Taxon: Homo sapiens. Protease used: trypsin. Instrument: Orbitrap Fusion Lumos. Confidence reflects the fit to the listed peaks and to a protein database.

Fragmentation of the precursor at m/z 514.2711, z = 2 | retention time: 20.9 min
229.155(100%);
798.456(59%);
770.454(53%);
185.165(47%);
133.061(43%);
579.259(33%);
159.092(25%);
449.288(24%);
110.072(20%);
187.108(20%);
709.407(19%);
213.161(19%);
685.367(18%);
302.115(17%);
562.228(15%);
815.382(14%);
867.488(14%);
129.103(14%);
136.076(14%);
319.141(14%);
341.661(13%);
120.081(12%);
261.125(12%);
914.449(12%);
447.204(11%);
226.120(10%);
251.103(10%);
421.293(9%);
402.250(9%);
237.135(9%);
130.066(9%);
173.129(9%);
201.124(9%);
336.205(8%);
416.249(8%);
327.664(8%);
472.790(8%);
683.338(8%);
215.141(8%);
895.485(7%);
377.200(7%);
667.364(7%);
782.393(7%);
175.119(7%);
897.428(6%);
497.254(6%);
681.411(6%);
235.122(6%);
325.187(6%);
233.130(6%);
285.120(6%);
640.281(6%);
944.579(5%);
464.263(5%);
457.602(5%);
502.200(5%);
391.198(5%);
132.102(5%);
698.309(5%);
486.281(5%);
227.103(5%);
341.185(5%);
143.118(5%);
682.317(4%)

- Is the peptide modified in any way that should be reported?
  No.

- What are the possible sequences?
  IVVHPYWN
Confidence in the match: 98%
Competing matches: nothing close

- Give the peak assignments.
  y1 133.061, y2 319.141, y4 579.259, y6 815.382, y7 914.449, b2 213.161, b4 449.288, b6 709.407, b7 895.485, y2-NH3 302.115, y4-NH3 562.228, y7-NH3 897.428, a2 185.165, a4 421.293, a6 681.411, a7 867.488, internal VVH 336.205, internal PYW 447.204, internal VHPY 497.254, Imm-H 110.072, Imm-Y 136.076, Imm-W 159.092

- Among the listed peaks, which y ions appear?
  y1, y2, y4, y6 and y7.

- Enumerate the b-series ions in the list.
  b2, b4, b6 and b7.

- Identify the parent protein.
  Chymotrypsin-like elastase family member 1 (CELA1, Q9UNI1), residues 95 to 102.

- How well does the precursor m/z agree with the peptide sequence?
  Using the theoretical m/z of 514.2716, one obtains an error of -1.0 ppm.